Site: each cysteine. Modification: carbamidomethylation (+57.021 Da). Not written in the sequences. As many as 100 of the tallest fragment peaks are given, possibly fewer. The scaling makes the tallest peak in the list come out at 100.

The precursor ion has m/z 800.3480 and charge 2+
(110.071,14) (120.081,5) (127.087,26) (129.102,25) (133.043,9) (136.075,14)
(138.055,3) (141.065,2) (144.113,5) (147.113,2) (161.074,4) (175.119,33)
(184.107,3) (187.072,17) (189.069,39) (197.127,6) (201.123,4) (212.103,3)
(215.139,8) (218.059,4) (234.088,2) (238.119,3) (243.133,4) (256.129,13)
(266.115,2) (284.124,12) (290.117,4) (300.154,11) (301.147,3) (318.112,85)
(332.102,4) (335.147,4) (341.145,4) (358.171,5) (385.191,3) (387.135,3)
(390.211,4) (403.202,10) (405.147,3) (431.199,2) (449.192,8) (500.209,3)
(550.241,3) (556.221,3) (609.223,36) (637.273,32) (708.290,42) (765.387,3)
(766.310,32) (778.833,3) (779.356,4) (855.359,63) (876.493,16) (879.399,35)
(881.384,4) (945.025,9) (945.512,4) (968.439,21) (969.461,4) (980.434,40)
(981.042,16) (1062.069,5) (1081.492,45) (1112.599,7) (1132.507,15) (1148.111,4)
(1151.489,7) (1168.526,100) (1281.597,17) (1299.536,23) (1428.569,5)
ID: (carb)-KEGCNLFVCNCR
Est. probability: 55%
Could also be: K(carb)EGCNLFVCNCR - 30%
From protein: Uncharacterized protein (DPMN_031328, A0A9D4M2D1); Residues: 54-65; Species: Dreissena polymorpha
Assignments (best match): 855.359 y6, 708.290 y5, 609.223 y4, 175.119 y1, 1299.536 y10, 968.439 y7, 284.124 b2-NH3, 133.043 imm(C(cam)), 449.192 y3, 1151.489 b9, 358.171 b3, 120.081 imm(F), 1428.569 y11, 144.113 a1, 332.102 internal GCN, 341.145 b3-NH3, 335.147 y2, 301.147 b2

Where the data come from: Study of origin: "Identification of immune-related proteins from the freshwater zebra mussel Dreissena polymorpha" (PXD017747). Organism of origin: Dreissena polymorpha. Protein cleavage by trypsin. Spectrometer: Q Exactive HF.